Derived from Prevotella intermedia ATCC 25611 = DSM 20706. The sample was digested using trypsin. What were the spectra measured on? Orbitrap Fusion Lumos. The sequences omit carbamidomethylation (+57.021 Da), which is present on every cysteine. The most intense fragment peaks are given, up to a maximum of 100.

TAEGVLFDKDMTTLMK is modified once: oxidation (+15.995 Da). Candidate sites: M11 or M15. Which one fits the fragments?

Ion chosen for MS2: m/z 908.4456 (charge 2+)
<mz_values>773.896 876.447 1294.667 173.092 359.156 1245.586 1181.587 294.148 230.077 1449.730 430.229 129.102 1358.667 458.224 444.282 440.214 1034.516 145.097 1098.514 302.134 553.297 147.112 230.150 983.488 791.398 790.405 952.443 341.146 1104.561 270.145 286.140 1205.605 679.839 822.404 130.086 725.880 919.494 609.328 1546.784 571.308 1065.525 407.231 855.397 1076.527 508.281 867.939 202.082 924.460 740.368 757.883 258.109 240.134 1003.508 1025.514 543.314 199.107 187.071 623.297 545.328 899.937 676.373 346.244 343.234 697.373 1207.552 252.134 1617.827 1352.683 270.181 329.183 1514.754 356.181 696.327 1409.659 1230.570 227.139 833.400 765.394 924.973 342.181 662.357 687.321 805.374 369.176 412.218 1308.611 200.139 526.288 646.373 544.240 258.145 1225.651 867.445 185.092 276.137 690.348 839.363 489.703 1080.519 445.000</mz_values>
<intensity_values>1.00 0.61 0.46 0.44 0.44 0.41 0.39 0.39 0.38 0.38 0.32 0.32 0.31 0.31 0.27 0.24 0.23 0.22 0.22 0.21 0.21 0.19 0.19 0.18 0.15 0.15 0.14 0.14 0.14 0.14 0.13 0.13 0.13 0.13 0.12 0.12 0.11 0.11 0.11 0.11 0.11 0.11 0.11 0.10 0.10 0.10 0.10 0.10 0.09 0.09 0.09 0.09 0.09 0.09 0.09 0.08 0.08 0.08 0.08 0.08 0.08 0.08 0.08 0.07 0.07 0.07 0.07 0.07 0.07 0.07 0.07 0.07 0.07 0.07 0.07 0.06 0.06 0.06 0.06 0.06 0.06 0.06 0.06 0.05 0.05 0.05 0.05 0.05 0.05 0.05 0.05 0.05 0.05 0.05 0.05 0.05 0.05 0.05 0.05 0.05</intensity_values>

The site is M15: TAEGVLFDKDMTTLM[Oxidation]K. ion(s): y2 at 294.148, y3 at 407.231 and y5 at 609.328 | fits: M15 | does not fit: M11.

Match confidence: firm
Labelled peaks: 129.102: y1-H2O, 130.086: y1-NH3, 145.097: a2, 147.112: y1, 173.092: b2, 230.150: y2-CH4SO, 258.109: internal AEG, 270.181: internal GVL, 276.137: y2-H2O, 286.140: internal EGV, 294.148: y2, 302.134: b3, 341.146: b4-H2O, 343.234: y3-CH4SO, 359.156: b4, 407.231: y3, 430.229: a5, 440.214: b5-H2O, 444.282: y4-CH4SO, 458.224: b5, 508.281: y4, 543.314: a6, 545.328: y5-CH4SO, 553.297: b6-H2O, 571.308: b6, 609.328: y5, 623.297: y10++, 676.373: y6-CH4SO, 679.839: y11++, 696.327: b13-H2O++, 725.880: y13-CH4SO++, 740.368: y6, 757.883: y13++, 790.405: y14-CH4SO++, 791.398: y7-CH4SO, 822.404: y14++, 833.400: b8, 855.397: y7, 876.447: precursor-CH4SO++, 899.937: precursor-NH3++, 919.494: y8-CH4SO, 983.488: y8, 1034.516: y9-CH4SO, 1076.527: b10, 1098.514: y9, 1181.587: y10-CH4SO, 1245.586: y10, 1294.667: y11-CH4SO, 1308.611: b12, 1358.667: y11, 1409.659: b13, 1514.754: y13
Probably mixed in: TPAPPFTTSTLQQEAAR (2+, m/z 908.46): 199.107: b2, 270.145: b3, 1104.561: y10, 1205.605: y11, 1352.683: y12, 1449.730: y13, 1546.784: y14, 1617.827: y15